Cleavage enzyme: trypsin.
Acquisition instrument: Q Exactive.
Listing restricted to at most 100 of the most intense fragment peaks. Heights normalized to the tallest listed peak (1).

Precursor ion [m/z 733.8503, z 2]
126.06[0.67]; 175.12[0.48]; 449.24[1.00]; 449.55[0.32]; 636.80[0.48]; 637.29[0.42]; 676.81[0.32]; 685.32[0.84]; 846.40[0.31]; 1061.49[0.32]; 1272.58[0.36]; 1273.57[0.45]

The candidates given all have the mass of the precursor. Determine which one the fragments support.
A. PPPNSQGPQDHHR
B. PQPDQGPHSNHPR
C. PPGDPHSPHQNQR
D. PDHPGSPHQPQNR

It's A: PPPNSQGPQDHHR.

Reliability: high, 99%
Marked peaks: y3 = 449.24 | y12^2 = 685.32 | y11^2 = 636.80 | y1 = 175.12 | y11 = 1272.58 | y12-NH3^2 = 676.81 | y9 = 1061.49 | y7 = 846.40